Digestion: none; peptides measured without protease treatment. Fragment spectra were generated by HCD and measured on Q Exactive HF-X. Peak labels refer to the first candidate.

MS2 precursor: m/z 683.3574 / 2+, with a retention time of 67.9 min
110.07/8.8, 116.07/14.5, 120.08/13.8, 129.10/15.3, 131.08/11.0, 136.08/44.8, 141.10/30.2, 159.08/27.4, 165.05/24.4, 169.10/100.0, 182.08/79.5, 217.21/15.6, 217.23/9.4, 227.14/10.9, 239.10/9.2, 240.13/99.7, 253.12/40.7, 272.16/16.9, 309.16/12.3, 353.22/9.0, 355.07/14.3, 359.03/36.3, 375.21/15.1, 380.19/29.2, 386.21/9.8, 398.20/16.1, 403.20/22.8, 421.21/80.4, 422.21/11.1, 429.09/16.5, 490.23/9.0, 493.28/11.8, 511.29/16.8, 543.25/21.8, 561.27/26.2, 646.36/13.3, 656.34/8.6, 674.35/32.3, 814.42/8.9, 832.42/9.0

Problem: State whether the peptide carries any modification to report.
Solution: No, there is none to report.

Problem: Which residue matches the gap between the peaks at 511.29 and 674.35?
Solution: Observed 163.06, residue mass 163.06, matched to tyrosine (Y).

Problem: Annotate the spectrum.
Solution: 182.08 = y1 +Y, 253.12 = y2 +A, 421.21 = y4 +PA, 159.08 = b2 +SA, 272.16 = b3 +L, 511.29 = b6 +PAA, 674.35 = b7 +Y, 832.42 = b9 +SA, 403.20 = y4-H2O, 493.28 = b6-H2O, 656.34 = b7-H2O, 814.42 = b9-H2O, 131.08 = a2, 646.36 = a7, 240.13 = internal-PAA, 353.22 = internal-ALPA, 490.23 = internal-PAAYS, 561.27 = internal-PAAYSA, 136.08 = imm. Y

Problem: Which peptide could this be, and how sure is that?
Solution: SALPAAYSALPAAY [near certain, 99%]

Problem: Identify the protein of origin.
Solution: Uncharacterized protein (HERILL_LOCUS5717, A0A7R8YRC1), residues 62 to 75.